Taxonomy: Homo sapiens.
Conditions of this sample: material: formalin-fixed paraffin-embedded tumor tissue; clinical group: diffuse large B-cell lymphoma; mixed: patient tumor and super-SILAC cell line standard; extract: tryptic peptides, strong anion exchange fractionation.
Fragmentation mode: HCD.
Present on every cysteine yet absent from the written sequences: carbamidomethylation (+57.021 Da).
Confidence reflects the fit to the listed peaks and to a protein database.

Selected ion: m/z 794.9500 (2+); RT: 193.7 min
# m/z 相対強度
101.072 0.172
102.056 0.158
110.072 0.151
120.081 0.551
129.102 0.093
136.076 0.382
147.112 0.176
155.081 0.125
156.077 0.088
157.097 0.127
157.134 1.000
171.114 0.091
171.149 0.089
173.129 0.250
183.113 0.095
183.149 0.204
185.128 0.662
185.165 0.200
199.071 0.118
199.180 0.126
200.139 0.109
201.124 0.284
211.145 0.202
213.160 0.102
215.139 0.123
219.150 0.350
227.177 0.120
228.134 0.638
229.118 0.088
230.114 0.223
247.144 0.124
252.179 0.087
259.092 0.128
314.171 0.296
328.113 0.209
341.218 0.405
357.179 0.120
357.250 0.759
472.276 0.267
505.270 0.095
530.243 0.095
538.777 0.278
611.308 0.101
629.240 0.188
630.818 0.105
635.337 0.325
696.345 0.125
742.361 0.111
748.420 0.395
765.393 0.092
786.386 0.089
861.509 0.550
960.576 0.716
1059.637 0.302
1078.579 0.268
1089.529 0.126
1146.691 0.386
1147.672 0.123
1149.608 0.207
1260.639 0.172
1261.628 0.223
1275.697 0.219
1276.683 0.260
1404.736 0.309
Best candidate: AIEESVVLIYDPIK
Estimated confidence: 0.99
Other candidates: n/a
Elemental formula: C74H121N15O23; Calculated monoisotopic mass: 1587.8760 Da; Mass error: +6.0 ppm; Intensity explained: 52%; Bonds covered: 11 of 13; From protein: Eukaryotic translation initiation factor 3 subunit H (EIF3H, O15372); Precursor neutral mass: 1587.885 Da
Ions assigned:
* 102.056 = immonium E
* 129.102 = y1-H2O
* 136.076 = immonium Y
* 147.112 = y1
* 157.134 = a2
* 183.149 = internal-PI-CO
* 185.128 = b2
* 185.165 = internal-VL-CO
* 199.180 = internal-LI-CO
* 211.145 = internal-PI
* 213.160 = internal-VL
* 227.177 = internal-LI
* 259.092 = internal-EE
* 314.171 = b3
* 357.250 = y3
* 472.276 = y4
* 530.243 = b5
* 611.308 = b6-H2O
* 635.337 = y5
* 748.420 = y6
* 861.509 = y7
* 960.576 = y8
* 1059.637 = y9
* 1146.691 = y10
* 1275.697 = y11